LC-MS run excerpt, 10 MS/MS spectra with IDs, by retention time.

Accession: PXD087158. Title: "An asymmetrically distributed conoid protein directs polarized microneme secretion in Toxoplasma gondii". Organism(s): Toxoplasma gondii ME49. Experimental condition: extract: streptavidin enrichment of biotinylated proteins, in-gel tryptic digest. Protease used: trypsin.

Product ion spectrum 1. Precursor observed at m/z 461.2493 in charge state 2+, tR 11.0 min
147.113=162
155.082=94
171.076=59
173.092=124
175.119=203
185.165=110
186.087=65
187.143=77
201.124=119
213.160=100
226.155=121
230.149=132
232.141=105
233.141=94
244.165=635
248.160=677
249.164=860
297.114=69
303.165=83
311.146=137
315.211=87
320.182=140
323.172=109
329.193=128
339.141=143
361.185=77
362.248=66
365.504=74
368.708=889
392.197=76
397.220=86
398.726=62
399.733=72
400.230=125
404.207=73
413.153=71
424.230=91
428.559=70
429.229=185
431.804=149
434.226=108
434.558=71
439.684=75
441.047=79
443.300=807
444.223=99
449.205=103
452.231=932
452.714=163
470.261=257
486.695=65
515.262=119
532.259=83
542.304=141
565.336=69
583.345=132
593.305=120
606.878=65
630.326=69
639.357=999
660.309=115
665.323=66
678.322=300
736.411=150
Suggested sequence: AGGPPAAAGPR
Estimated probability: 99%
Neutral mass: 920.484 Da
Peak assignments: 175.119 y1, 329.193 y3, 400.230 y4, 542.304 y6, 639.357 y7, 320.182 y7²⁺, 736.411 y8, 368.708 y8²⁺, 397.220 y9²⁺, 186.087 b3, 593.305 b8, 323.172 internal GPPA

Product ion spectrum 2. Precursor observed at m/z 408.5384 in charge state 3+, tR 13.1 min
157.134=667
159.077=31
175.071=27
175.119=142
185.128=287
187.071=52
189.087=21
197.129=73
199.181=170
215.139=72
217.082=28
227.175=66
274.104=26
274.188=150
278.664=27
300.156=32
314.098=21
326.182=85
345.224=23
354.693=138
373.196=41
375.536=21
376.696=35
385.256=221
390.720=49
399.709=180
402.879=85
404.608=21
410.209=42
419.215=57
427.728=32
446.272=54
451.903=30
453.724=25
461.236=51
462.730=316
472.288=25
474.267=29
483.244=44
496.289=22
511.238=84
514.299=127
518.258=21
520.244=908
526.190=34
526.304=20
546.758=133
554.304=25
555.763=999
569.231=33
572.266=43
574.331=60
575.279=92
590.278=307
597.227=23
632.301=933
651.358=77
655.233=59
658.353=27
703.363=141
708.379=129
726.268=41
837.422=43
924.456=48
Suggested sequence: LADSEGHEPIR
Estimated probability: 99%
Neutral mass: 1222.593 Da
Peak assignments: 175.119 y1, 385.256 y3, 514.299 y4, 651.358 y5, 326.182 y5²⁺, 708.379 y6, 354.693 y6²⁺, 837.422 y7, 419.215 y7²⁺, 924.456 y8, 462.730 y8²⁺, 520.244 y9²⁺, 555.763 y10²⁺, 185.128 b2, 300.156 b3, 496.289 y4-H2O, 410.209 y7-H2O²⁺, 453.724 y8-H2O²⁺, 511.238 y9-H2O²⁺, 546.758 y10-H2O²⁺, 157.134 a2, 159.077 internal AD-CO, 187.071 internal AD, 189.087 internal SE-CO, 217.082 internal SE, 274.104 internal ADS

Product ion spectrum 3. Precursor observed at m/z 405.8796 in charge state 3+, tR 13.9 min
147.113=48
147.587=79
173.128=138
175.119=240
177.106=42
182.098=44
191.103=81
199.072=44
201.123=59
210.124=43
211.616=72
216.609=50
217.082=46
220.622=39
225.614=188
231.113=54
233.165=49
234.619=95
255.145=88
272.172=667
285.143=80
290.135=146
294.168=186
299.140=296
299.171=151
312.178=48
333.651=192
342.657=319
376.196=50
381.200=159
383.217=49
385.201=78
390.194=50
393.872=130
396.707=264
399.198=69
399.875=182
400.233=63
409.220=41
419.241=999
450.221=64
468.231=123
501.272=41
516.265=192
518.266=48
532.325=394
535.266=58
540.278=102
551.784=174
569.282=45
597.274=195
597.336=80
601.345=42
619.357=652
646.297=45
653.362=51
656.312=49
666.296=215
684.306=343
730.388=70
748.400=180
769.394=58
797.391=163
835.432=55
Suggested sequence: RHSSESLFPR
Estimated probability: 99%
Neutral mass: 1214.617 Da
Peak assignments: 175.119 y1, 272.172 y2, 419.241 y3, 210.124 y3²⁺, 532.325 y4, 619.357 y5, 748.400 y6, 835.432 y7, 294.168 b2, 147.587 b2²⁺, 381.200 b3, 191.103 b3²⁺, 468.231 b4, 234.619 b4²⁺, 597.274 b5, 299.140 b5²⁺, 684.306 b6, 342.657 b6²⁺, 797.391 b7, 399.198 b7²⁺, 255.145 y2-NH3, 601.345 y5-H2O, 730.388 y6-H2O, 182.098 b3-H2O²⁺, 450.221 b4-H2O, 225.614 b4-H2O²⁺, 290.135 b5-H2O²⁺, 666.296 b6-H2O, 333.651 b6-H2O²⁺, 390.194 b7-H2O²⁺, 569.282 a5, 656.312 a6, 769.394 a7, 399.875 prec-H2O³⁺, 173.128 internal SL-CO, 199.072 internal SE-H2O, 201.123 internal SL, 217.082 internal SE

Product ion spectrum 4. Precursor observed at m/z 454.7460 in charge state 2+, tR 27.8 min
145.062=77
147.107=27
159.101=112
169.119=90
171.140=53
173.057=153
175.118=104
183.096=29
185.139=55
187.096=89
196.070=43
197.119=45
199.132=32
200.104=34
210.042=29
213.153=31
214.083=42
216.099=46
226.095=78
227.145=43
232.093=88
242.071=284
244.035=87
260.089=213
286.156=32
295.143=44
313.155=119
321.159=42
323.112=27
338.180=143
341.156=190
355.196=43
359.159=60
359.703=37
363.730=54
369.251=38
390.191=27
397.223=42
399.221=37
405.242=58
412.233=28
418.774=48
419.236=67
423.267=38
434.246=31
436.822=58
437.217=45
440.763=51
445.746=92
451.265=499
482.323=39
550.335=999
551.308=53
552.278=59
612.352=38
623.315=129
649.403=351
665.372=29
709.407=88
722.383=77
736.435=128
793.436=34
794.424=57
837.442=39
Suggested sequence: DGSVVIYR
Estimated probability: 99%
Neutral mass: 907.477 Da
Peak assignments: 175.118 y1, 338.180 y2, 451.265 y3, 550.335 y4, 649.403 y5, 736.435 y6, 173.057 b2, 260.089 b3, 359.159 b4, 321.159 y2-NH3, 434.246 y3-NH3, 145.062 a2, 232.093 a3, 445.746 prec-H2O²⁺

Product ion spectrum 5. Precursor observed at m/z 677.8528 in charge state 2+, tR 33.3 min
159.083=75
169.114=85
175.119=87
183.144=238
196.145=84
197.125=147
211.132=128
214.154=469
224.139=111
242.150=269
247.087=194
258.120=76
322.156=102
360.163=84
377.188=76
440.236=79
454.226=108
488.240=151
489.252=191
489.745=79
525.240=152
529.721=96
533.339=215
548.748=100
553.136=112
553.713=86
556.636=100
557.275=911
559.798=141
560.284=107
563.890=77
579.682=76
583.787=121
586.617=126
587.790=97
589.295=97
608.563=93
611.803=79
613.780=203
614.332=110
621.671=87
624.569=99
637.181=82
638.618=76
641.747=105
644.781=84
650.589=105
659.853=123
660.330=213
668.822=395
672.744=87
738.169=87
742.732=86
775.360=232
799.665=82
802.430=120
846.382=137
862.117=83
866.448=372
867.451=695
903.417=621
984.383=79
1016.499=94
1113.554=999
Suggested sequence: QLPLGADATPSER
Estimated probability: 99%
Neutral mass: 1353.691 Da
Peak assignments: 175.119 y1, 488.240 y4, 589.295 y5, 660.330 y6, 775.360 y7, 903.417 y9, 1016.499 y10, 1113.554 y11, 557.275 y11²⁺, 242.150 b2, 867.451 b9, 322.156 y6-NH3²⁺, 224.139 b2-H2O, 214.154 a2, 454.226 internal PLGAD

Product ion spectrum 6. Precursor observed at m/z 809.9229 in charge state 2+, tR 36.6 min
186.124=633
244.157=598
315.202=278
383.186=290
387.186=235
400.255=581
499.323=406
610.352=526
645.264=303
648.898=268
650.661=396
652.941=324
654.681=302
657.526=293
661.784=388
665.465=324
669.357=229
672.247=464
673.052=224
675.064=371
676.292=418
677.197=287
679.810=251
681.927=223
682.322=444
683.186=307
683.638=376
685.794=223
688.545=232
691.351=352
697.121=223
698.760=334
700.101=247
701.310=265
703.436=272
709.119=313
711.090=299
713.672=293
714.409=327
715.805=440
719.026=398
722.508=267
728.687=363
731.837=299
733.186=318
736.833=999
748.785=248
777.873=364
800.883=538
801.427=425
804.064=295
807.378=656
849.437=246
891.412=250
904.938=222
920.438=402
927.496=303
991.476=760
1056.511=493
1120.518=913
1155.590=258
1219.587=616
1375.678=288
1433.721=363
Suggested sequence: GKTLVEALDTM[Oxidation]EAPK
Estimated probability: 99%
Neutral mass: 1617.831 Da
Peak assignments: 315.202 y3, 920.438 y8, 991.476 y9, 1120.518 y10, 1219.587 y11, 1433.721 y13, 186.124 b2, 400.255 b4, 499.323 b5, 1375.678 b13, 1155.590 y11-CH4SO, 610.352 b6-H2O

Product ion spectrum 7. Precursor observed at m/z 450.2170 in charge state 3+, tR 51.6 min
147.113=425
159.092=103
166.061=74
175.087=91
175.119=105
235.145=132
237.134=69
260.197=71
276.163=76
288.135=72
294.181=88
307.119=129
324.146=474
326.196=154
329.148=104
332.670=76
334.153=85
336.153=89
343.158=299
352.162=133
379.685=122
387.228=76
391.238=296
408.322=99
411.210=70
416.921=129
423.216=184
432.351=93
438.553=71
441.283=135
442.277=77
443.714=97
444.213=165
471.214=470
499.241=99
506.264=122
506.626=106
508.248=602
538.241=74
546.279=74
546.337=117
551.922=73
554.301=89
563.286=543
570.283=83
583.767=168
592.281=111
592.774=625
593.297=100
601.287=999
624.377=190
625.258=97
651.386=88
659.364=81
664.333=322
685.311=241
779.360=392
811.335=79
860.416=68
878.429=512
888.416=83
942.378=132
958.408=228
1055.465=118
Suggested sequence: FWHVDTGDMLK
Estimated probability: 99%
Neutral mass: 1347.629 Da
Peak assignments: 147.113 y1, 260.197 y2, 391.238 y3, 506.264 y4, 563.286 y5, 664.333 y6, 332.670 y6²⁺, 779.360 y7, 878.429 y8, 508.248 y9²⁺, 601.287 y10²⁺, 334.153 b2, 471.214 b3, 570.283 b4, 685.311 b5, 343.158 b5²⁺, 958.408 b8, 860.416 y8-H2O, 499.241 y9-H2O²⁺, 592.281 y10-H2O²⁺, 444.213 prec-H2O³⁺, 237.134 internal HV, 324.146 internal WH, 352.162 internal HVD, 423.216 internal WHV, 538.241 internal WHVD, 159.092 Imm-W

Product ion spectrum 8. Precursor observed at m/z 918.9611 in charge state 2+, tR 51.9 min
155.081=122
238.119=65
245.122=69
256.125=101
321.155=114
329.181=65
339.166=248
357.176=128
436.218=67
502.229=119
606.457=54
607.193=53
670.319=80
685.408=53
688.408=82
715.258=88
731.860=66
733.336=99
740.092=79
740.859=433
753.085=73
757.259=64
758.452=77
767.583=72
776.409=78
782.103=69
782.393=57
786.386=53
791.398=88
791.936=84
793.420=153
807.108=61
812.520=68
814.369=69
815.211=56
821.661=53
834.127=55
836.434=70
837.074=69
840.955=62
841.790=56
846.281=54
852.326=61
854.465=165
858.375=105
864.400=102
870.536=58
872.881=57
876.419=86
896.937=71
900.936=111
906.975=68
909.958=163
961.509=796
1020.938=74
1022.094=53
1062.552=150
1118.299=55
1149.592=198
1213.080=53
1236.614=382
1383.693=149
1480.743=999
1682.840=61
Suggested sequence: GPTTPFSSTPAPYSAISR
Estimated probability: 99%
Neutral mass: 1835.908 Da
Peak assignments: 793.420 y7, 961.509 y9, 1062.552 y10, 1149.592 y11, 1236.614 y12, 1383.693 y13, 1480.743 y14, 791.398 y15²⁺, 1682.840 y16, 155.081 b2, 256.125 b3, 357.176 b4, 876.419 b9, 245.122 y2-NH3, 731.860 y14-H2O²⁺, 782.393 y15-H2O²⁺, 238.119 b3-H2O, 339.166 b4-H2O, 436.218 b5-H2O, 670.319 b7-H2O, 329.181 a4, 909.958 prec-H2O²⁺

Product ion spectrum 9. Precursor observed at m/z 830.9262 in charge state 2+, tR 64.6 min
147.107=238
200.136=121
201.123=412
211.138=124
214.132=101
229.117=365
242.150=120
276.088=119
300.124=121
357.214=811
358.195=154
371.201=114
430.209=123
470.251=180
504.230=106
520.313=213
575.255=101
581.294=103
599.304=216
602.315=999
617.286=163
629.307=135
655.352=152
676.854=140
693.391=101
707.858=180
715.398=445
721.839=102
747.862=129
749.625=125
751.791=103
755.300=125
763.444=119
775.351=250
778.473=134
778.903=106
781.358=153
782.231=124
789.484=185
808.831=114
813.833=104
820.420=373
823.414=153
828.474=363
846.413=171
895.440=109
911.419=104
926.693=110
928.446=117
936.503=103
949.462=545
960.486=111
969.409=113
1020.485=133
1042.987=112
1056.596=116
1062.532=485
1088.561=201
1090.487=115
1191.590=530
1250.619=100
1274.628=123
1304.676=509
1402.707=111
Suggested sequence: DLQLEIEGQDYPIK
Estimated probability: 99%
Neutral mass: 1659.838 Da
Peak assignments: 520.313 y4, 820.420 y7, 949.462 y8, 1191.590 y10, 1304.676 y11, 229.117 b2, 599.304 b5, 707.858 y12-H2O²⁺, 581.294 b5-H2O, 823.414 b7-H2O, 201.123 a2

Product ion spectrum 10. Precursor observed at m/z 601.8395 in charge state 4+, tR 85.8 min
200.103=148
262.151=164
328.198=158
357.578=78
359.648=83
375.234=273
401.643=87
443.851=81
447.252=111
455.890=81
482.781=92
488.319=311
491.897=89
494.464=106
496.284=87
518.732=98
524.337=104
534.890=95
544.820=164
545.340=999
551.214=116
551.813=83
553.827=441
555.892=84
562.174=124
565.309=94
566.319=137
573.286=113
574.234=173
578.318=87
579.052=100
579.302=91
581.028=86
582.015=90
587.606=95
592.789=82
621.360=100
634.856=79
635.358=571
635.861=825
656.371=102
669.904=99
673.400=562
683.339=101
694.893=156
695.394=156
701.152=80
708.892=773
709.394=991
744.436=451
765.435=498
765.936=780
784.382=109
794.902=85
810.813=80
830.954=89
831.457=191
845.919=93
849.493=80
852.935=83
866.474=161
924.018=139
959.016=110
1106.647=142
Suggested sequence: IVGHRLPFSVYFLMAQGILSR
Estimated probability: 99%
Neutral mass: 2403.329 Da
Peak assignments: 262.151 y2, 375.234 y3, 488.319 y4, 545.340 y5, 673.400 y6, 744.436 y7, 1106.647 b10, 553.827 b10²⁺, 635.358 b11²⁺, 708.892 b12²⁺, 765.435 b13²⁺, 830.954 b14²⁺, 866.474 b15²⁺, 959.016 b17²⁺, 656.371 y6-NH3, 328.198 y6-H2O²⁺, 544.820 b10-H2O²⁺, 200.103 internal AQ, 635.861 b11²⁺ iso1, 709.394 b12²⁺ iso1, 765.936 b13²⁺ iso1